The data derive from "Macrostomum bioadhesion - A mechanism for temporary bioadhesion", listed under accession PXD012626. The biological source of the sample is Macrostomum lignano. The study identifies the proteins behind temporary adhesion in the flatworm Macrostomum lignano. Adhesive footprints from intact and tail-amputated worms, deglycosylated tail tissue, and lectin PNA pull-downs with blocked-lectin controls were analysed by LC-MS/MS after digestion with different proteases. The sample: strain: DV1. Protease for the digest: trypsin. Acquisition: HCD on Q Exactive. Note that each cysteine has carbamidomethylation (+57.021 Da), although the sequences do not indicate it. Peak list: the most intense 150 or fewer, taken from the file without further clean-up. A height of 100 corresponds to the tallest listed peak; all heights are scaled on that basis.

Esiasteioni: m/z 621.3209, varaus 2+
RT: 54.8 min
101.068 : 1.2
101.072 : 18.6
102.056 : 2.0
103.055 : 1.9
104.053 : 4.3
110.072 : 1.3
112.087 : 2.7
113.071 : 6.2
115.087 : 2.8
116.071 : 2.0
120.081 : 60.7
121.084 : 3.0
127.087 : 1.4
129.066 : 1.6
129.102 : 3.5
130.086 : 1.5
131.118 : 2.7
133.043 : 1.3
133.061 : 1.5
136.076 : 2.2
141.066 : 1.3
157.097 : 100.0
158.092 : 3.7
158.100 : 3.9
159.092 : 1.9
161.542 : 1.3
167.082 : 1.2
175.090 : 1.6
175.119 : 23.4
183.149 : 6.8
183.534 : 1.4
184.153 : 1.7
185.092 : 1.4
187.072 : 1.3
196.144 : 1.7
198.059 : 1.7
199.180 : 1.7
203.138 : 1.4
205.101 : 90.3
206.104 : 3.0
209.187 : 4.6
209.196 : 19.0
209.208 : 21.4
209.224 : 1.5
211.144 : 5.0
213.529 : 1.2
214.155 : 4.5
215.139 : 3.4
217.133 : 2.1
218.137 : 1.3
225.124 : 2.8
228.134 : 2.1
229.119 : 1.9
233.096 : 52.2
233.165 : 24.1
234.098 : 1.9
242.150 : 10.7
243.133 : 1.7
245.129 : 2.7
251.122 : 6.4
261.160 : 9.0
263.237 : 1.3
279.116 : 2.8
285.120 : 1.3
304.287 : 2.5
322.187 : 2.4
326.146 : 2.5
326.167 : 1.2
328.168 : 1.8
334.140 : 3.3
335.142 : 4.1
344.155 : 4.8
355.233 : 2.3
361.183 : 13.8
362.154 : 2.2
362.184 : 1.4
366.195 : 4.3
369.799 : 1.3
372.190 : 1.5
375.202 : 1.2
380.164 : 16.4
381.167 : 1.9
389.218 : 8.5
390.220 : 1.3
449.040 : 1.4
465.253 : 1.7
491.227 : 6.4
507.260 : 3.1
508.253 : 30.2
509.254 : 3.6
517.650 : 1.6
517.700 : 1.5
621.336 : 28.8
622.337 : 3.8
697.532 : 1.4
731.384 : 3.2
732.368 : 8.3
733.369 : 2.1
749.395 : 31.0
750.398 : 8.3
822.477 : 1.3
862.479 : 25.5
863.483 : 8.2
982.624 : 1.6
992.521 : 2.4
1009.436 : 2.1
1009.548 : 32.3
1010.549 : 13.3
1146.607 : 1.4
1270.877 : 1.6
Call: TMFLQIFGER
Match confidence: 99%
Also possible: nothing close
Mods: none
Elemental formula: C57H88N14O15S
Theoretical neutral mass: 1240.6274 Da
Explained intensity: 65%
Peak assignments: 205.101 a(2) | 120.081 imm(F) | 233.096 b(2) | 1009.548 y(8) | 749.395 y(6) | 508.253 y(4) | 862.479 y(7) | 233.165 FL-CO internal | 175.119 y(1) | 101.072 imm(Q) | 380.164 b(3) | 361.183 y(3) | 1010.549 y(8) M+1 | 242.150 LQ internal | 261.160 FL internal | 389.218 FLQ internal | 750.398 y(6) M+1 | 732.368 y(6)-NH3 | 863.483 y(7) M+1 | 251.122 MF-CO internal | 491.227 y(4)-NH3 | 344.155 y(3)-NH3 | 214.155 LQ-CO internal | 104.053 imm(M) | 366.195 y(6)-H2O 2+ | 158.092 y(1)-NH3 | 509.254 y(4) M+1 | 334.140 FGE internal | 731.384 y(6)-H2O | 121.084 imm(F) M+1 | 206.104 a(2) M+1 | 279.116 MF internal | 112.087 imm(R-NH3) | 992.521 y(8)-NH3 | 355.233 LQI internal | 362.154 b(3)-H2O | 733.369 y(6)-NH3 M+1 | 102.056 imm(E) | 234.098 b(2) M+1 | 381.167 b(3) M+1 | 362.184 y(3) M+1 | 390.220 FLQ internal M+1 | 187.072 GE internal | 375.202 y(6) 2+